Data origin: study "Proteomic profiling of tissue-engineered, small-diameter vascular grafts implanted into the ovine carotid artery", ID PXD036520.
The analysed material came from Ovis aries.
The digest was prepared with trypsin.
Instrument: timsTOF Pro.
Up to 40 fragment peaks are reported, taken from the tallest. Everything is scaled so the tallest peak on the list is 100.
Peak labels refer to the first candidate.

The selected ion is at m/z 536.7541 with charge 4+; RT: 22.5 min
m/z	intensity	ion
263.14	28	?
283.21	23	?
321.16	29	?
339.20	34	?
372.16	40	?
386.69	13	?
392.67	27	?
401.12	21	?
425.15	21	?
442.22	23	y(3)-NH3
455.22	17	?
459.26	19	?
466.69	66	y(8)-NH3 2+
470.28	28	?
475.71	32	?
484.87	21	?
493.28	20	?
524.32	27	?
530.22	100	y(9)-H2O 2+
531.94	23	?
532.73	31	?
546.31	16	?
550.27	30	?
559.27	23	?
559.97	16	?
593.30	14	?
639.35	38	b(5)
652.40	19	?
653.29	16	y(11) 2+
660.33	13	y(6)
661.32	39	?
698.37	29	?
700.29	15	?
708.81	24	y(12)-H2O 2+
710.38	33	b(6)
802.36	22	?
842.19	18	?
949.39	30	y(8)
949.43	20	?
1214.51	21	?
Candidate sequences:
1. KTVYFAEEVQC(+57.02)EGGSFHR (highly likely, 90%)
Formula: C94H138N26O30S | Calculated monoisotopic mass: 2142.9793 Da | Share of listed intensity explained: 32% | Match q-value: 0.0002 | Neutral mass: 2142.987 Da